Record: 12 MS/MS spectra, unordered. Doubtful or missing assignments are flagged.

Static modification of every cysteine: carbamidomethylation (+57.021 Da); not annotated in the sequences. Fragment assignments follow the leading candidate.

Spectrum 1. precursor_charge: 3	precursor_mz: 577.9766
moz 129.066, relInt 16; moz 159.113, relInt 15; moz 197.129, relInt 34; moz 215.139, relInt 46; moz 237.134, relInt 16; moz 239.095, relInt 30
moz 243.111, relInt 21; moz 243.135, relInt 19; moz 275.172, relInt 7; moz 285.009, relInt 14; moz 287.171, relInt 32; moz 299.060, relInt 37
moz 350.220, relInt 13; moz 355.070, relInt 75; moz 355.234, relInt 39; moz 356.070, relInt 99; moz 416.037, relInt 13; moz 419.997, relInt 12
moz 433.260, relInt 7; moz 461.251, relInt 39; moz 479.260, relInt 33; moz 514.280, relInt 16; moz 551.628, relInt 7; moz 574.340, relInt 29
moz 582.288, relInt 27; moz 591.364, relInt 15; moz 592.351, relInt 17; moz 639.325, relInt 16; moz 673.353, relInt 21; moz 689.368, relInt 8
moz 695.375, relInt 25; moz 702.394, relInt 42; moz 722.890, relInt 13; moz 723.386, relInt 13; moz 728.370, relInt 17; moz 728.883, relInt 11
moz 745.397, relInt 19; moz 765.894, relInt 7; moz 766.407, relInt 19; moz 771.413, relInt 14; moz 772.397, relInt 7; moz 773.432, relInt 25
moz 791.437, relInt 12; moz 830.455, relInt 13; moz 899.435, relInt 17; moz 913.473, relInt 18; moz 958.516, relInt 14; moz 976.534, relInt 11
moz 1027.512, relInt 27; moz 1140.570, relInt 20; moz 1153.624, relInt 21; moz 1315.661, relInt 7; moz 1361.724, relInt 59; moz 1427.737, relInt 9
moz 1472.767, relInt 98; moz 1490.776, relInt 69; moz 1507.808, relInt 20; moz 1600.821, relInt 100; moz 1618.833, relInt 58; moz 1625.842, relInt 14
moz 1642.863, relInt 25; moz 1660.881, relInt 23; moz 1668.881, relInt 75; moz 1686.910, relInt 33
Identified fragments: none
Likeliest peptide: no peptide assigned
Neutral mass: 1730.908 Da

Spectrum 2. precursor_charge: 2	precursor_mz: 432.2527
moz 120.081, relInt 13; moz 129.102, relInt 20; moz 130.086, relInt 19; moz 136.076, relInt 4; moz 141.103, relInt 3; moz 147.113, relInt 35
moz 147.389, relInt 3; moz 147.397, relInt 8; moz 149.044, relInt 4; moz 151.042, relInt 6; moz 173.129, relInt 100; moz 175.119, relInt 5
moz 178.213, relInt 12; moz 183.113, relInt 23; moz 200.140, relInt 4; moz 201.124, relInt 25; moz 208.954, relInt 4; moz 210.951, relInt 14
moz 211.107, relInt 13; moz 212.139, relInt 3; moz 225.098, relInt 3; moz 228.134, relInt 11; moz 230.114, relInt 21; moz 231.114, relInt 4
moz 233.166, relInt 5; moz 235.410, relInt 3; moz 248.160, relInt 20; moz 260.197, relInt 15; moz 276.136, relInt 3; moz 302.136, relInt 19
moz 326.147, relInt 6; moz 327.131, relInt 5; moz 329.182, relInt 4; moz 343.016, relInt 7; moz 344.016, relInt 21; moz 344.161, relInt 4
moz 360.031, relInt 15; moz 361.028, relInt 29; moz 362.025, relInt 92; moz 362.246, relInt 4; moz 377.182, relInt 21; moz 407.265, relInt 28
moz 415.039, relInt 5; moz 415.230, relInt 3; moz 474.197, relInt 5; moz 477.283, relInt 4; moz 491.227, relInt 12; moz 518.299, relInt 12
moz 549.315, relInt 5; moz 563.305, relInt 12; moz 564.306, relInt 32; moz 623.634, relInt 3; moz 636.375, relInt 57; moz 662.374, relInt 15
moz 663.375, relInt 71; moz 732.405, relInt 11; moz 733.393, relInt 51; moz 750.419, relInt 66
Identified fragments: 147.113 is y1 +K, 260.197 is y2 +L, 407.265 is y3 +F, 636.375 is y5 +TQ, 750.419 is y6 +N, 228.134 is b2 +LN, 329.182 is b3 +T, 129.102 is y1-H2O, 130.086 is y1-NH3, 518.299 is y4-NH3, 732.405 is y6-H2O, 733.393 is y6-NH3, 211.107 is b2-NH3, 200.140 is a2, 377.182 is internal TQF, 491.227 is internal NTQF, 120.081 is immonium F
Likeliest peptide: LNTQFLK (90%)
Molecular formula: C40H66N10O11 | Precursor mass error: -0.5 ppm | Cleavages seen: 6 of 6 | Neutral mass: 862.491 Da | Order taken from the database: none

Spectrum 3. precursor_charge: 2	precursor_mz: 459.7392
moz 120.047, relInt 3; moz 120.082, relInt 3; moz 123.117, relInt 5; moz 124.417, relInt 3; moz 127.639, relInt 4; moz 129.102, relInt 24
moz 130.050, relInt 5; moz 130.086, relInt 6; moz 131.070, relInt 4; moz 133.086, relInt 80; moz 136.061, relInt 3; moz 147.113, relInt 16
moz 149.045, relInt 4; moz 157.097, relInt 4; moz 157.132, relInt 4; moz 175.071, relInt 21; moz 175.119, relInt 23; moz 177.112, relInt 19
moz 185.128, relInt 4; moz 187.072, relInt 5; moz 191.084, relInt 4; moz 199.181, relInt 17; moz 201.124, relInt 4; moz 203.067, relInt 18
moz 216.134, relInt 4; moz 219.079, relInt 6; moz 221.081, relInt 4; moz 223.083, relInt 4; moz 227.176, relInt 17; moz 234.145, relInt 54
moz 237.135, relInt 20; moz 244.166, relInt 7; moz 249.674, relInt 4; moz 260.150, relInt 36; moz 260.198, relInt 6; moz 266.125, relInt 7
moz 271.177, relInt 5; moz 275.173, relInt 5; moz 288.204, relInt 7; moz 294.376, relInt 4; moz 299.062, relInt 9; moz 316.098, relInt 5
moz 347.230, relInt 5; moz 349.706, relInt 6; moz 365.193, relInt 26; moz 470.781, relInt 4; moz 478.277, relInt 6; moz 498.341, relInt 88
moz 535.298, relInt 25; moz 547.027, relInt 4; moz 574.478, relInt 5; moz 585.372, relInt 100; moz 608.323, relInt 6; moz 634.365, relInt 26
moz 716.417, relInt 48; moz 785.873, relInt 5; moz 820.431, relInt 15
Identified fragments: 175.119 is y1 +R, 288.204 is y2 +I, 498.341 is y4 +PL, 249.674 is y4^2, 585.372 is y5 +S, 716.417 is y6 +M, 203.067 is b2 +DS, 271.177 is y2-NH3, 349.706 is y6-H2O^2, 316.098 is b3-H2O, 175.071 is a2
Likeliest peptide: DSMSPLIR (80%)
Neutral mass: 917.464 Da

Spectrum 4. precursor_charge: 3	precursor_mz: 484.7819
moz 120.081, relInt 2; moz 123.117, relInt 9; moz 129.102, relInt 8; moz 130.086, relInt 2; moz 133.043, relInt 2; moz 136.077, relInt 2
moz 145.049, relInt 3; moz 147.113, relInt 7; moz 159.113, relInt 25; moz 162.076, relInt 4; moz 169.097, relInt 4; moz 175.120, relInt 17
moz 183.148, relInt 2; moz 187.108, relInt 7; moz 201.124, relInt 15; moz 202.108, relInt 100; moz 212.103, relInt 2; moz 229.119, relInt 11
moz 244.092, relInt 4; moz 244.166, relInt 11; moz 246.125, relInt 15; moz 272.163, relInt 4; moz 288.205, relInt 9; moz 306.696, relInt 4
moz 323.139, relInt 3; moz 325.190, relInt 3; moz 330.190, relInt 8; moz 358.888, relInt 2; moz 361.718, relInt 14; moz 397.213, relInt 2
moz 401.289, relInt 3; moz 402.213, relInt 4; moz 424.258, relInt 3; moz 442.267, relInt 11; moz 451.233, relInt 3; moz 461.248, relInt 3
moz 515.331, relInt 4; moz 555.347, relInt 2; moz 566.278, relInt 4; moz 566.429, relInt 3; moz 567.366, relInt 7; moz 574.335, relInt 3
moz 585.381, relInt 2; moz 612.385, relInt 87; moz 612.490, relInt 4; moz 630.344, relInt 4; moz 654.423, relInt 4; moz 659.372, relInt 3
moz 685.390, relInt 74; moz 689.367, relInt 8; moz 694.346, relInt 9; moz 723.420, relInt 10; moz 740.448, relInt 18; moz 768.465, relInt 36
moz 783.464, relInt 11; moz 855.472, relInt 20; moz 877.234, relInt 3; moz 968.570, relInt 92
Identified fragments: none
Likeliest peptide: not identified
Neutral mass: 1451.324 Da

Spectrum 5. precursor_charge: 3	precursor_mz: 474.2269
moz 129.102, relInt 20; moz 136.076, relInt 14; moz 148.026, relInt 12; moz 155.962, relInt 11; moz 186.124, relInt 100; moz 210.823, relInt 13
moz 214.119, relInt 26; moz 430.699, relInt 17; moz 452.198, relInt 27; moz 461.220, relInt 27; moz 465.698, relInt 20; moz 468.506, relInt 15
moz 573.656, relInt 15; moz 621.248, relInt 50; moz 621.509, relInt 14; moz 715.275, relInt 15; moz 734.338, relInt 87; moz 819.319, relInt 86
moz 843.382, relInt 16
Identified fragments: none
Likeliest peptide: unassigned
Neutral mass: 1419.659 Da

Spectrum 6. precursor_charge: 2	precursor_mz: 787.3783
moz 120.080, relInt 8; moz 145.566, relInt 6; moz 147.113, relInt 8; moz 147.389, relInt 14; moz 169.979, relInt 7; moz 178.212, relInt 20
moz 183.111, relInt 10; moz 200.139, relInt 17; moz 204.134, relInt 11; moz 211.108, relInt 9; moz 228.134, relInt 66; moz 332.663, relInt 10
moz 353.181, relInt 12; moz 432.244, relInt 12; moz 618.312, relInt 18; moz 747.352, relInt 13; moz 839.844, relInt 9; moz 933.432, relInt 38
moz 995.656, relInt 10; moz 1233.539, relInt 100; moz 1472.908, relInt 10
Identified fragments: none
Likeliest peptide: unidentified
Neutral mass: 1572.742 Da

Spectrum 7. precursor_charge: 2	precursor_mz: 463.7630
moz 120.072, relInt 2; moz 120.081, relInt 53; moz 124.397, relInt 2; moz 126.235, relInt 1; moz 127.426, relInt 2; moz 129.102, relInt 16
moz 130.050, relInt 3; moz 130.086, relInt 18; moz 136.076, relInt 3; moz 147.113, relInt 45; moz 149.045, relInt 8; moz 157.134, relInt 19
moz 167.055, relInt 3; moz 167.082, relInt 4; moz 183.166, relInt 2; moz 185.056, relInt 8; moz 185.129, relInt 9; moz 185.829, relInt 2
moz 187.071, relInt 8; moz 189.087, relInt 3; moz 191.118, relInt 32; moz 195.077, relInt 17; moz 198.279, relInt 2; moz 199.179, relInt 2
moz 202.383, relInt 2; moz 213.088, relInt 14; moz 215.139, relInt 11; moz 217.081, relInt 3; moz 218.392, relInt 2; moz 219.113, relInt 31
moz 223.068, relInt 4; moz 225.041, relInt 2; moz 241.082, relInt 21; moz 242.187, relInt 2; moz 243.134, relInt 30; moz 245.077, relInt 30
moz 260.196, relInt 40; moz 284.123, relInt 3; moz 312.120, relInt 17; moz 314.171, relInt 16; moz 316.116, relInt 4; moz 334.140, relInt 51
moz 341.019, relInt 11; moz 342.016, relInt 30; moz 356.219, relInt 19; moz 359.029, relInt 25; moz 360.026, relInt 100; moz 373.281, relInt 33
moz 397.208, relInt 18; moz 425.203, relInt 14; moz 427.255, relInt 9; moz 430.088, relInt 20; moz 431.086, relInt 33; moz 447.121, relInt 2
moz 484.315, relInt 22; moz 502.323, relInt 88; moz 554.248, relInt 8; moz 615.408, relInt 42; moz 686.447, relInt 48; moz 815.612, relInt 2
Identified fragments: 147.113 is y1 +K, 260.196 is y2 +L, 373.281 is y3 +I, 502.323 is y4 +E, 615.408 is y5 +L, 686.447 is y6 +A, 241.082 is b2 +(-17.03)-QE, 312.120 is b3 +A, 425.203 is b4 +L, 554.248 is b5 +E, 129.102 is y1-H2O, 130.086 is y1-NH3, 242.187 is y2-H2O, 484.315 is y4-H2O, 223.068 is b2-H2O, 213.088 is a2, 284.123 is a3, 397.208 is a4, 314.171 is internal EAL, 356.219 is internal LEI, 427.255 is internal ALEI
Likeliest peptide: (-17.03)-QEALEILK (50%); alternatively (-17.03)-QAELEILK (20%)
Neutral mass: 925.511 Da

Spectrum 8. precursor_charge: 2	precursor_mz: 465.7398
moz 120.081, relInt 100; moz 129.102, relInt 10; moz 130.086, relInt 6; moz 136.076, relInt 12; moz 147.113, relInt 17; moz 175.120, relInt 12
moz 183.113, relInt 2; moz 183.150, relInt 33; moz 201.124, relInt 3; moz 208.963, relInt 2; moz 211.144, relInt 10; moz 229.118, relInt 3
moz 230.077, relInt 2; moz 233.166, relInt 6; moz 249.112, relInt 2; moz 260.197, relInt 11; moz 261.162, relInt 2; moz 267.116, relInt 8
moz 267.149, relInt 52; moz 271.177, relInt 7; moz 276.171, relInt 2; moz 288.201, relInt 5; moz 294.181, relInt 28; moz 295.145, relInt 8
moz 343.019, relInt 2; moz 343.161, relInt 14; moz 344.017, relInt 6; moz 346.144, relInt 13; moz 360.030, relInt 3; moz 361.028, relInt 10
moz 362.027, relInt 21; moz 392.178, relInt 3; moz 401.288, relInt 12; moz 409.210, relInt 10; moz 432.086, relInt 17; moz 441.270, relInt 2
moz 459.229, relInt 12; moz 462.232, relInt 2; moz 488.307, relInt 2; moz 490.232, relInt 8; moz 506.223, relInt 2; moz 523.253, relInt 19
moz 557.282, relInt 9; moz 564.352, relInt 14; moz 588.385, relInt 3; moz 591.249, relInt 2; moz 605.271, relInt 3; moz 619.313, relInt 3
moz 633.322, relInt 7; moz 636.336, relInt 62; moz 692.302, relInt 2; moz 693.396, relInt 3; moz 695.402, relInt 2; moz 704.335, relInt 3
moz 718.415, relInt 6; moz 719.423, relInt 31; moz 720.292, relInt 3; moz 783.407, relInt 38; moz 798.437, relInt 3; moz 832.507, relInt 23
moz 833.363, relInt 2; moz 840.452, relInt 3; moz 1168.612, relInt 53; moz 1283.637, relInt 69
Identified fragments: 147.113 is y1 +K, 294.181 is y2 +F, 409.210 is y3 +D, 523.253 is y4 +N, 636.336 is y5 +L, 783.407 is y6 +F, 295.145 is b2 +FF, 129.102 is y1-H2O, 130.086 is y1-NH3, 276.171 is y2-H2O, 506.223 is y4-NH3, 619.313 is y5-NH3, 267.149 is a2, 230.077 is internal ND, 233.166 is internal FL-CO, 261.162 is internal FL, 343.161 is internal LND, 490.232 is internal FLND, 120.081 is immonium F
Likeliest peptide: FFLNDFK (98%)
Molecular formula: C47H63N9O11 | Precursor mass error: +0.4 ppm | Cleavages seen: 6 of 6 | Source protein: Uncharacterized protein LOC113494487 (LOC113494487, A0A7E5VKC1) | Neutral mass: 929.465 Da | Order taken from the database: none

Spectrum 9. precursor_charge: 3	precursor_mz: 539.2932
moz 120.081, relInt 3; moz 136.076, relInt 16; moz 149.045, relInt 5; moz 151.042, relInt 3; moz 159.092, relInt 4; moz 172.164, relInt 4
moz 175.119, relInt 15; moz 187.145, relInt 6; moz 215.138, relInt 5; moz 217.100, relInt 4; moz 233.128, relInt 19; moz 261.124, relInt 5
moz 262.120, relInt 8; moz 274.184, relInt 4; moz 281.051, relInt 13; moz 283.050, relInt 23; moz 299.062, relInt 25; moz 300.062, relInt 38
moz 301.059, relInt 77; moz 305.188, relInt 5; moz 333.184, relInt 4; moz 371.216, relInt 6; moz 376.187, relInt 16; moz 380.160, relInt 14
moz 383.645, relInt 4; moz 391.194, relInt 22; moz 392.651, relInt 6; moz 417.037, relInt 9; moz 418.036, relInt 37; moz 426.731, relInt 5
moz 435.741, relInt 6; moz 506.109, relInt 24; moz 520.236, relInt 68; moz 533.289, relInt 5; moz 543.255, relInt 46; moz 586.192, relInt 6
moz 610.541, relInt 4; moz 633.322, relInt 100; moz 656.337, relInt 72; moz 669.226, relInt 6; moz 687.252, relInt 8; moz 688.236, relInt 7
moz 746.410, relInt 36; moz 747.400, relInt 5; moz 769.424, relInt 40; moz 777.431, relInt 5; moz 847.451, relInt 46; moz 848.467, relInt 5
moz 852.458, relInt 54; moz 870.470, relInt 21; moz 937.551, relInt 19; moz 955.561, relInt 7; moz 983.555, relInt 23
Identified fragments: none
Likeliest peptide: unassigned
Neutral mass: 1614.858 Da

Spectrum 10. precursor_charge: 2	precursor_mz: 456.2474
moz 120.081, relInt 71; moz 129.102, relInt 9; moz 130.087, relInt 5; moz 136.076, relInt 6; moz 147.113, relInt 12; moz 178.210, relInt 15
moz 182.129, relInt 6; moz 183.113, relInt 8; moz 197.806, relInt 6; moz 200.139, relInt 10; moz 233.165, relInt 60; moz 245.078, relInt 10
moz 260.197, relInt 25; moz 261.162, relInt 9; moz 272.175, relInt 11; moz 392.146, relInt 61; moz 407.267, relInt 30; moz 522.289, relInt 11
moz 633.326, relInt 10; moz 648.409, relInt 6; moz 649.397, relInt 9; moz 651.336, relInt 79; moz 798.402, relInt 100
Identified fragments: 147.113 is y1 +K, 260.197 is y2 +L, 407.267 is y3 +F, 522.289 is y4 +D, 651.336 is y5 +E, 798.402 is y6 +F, 261.162 is b2 +LF, 129.102 is y1-H2O, 130.087 is y1-NH3, 633.326 is y5-H2O, 233.165 is a2, 245.078 is internal ED, 392.146 is internal FED, 120.081 is immonium F
Likeliest peptide: LFEDFLK (95%)
Molecular formula: C45H66N8O12 | Precursor mass error: +0.2 ppm | Cleavages seen: 6 of 6 | Source protein: non-specific serine/threonine protein kinase (LOC113497658, A0A7E5VXX4) | Neutral mass: 910.480 Da | Order taken from the database: none

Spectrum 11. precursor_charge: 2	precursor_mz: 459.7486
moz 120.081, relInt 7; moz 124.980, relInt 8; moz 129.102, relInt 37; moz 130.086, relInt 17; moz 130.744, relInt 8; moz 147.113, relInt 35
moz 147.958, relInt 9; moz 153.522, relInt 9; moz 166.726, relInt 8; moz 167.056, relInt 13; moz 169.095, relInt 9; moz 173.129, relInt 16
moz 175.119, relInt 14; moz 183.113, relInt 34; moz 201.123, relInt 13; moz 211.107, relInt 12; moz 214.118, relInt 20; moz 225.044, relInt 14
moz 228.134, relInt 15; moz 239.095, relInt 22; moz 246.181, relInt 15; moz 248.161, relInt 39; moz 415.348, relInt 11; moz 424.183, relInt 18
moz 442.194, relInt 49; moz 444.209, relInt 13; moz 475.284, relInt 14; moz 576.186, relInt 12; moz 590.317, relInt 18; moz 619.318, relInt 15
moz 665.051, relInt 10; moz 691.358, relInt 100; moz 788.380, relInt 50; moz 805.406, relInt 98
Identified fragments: 147.113 is y1 +K, 248.161 is y2 +T, 475.284 is y4 +NL, 590.317 is y5 +D, 691.358 is y6 +T, 805.406 is y7 +N, 228.134 is b2 +LN, 444.209 is b4 +TD, 129.102 is y1-H2O, 130.086 is y1-NH3, 788.380 is y7-NH3, 211.107 is b2-NH3
Likeliest peptide: LNTDNLTK (95%)
Molecular formula: C38H67N11O15 | Precursor mass error: +0.9 ppm | Cleavages seen: 6 of 7 | Neutral mass: 917.483 Da | Order taken from the database: N5-L6

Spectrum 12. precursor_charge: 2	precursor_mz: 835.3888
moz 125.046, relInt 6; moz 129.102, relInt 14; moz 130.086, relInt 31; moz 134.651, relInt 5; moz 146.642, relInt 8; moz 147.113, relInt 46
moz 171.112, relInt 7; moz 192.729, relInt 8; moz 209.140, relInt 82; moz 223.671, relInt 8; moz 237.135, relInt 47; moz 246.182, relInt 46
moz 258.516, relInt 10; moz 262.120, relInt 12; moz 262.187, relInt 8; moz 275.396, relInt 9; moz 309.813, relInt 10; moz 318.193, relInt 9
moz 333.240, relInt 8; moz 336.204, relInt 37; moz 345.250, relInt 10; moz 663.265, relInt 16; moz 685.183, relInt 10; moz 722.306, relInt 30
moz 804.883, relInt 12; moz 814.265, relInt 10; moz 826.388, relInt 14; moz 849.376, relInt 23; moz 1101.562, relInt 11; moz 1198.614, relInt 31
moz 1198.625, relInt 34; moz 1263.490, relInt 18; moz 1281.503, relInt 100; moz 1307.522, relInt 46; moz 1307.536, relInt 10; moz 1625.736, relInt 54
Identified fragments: 147.113 is y1 +K, 246.182 is y2 +V, 722.306 is b6, 129.102 is y1-H2O, 130.086 is y1-NH3, 826.388 is precursor-H2O^2
Likeliest peptide: KQM(+15.99)CGTVGSGAMAEVK (55%); alternatively KQMCGTVGSGAM(+15.99)AEVK (5%)
Neutral mass: 1668.763 Da

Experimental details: Species listed for the study: Spodoptera frugiperda and Trichoplusia ni. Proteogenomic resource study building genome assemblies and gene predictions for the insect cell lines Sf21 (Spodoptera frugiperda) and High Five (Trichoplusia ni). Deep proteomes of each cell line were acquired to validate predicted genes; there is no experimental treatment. Peptides were produced with trypsin as the protease. Peaks come from MaxQuant's processed lists, in which most multiply charged fragments are given as 1+.